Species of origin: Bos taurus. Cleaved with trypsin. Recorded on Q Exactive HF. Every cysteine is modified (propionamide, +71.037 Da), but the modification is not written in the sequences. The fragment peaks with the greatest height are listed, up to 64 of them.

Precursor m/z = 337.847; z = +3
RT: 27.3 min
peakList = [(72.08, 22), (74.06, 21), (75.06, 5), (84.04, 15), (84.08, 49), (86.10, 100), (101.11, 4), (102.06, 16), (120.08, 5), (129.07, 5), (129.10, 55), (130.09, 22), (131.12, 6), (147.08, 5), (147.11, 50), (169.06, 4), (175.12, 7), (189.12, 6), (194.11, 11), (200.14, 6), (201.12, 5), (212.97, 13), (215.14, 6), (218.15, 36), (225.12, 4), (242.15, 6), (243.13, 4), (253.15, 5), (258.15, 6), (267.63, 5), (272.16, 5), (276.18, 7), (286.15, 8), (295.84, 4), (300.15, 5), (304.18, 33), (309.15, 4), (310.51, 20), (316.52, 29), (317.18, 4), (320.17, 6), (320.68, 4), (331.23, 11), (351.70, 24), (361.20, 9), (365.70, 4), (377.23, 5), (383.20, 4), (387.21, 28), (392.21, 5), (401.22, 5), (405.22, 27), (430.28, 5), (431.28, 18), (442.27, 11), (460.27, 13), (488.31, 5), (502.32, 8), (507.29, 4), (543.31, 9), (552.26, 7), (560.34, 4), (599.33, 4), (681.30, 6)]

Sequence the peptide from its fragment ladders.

Neutral mass 1010.519 Da (precursor m/z 337.847, 3+).

y series | from C-terminus | start H2O + H+ (19.018):
y1 147.11: +128.09 = K
y2 218.15: +71.04 = A
y3 331.23: +113.08 = L/I
Step from the last y ion to MH+: 680.30 = an unread stretch

b series (read from the N-terminus; start 1.007, a proton):
b2 304.18: +303.17 = a gap that fits F + R (order open)
b3 405.22: +101.04 = T
b4 552.26: +147.04 = M(+15.99)
b5 681.30: +129.04 = E
The whole peptide (MH+ - H2O) lies 312.22 above the last b ion, matching a gap consistent with R + R

What the steps support is [303.17 Da]TM[Oxidation]ELAK; they leave the rest open. L stands for leucine or isoleucine, which have the same mass.

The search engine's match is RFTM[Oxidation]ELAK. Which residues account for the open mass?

303.17: RF, 303.170 by calculation
The whole peptide comes to 1010.522 Da, against 1010.519 measured.

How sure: 99%
Interpreted peaks: y1^2+ at 74.06 | immonium E-H2O at 84.04 | immonium K-NH3 at 84.08 | immonium L/I at 86.10 | immonium K at 101.11 | immonium E at 102.06 | immonium F at 120.08 | y1-H2O at 129.10 | y1-NH3 at 130.09 | y1 at 147.11 | b3-H2O^2+ at 194.11 | y2-H2O at 200.14 | y2-NH3 at 201.12 | internal EL-CO at 215.14 | y2 at 218.15 | internal EL-H2O at 225.12 | internal EL at 243.13 | b4-H2O^2+ at 267.63 | a2 at 276.18 | b2 at 304.18 | precursor-CH4SO^3+ at 316.52 | y3 at 331.23 | a3 at 377.23 | b3-H2O at 387.21 | b3 at 405.22 | y4-H2O at 442.27 | y5-CH4SO at 543.31 | b4 at 552.26 | b5 at 681.30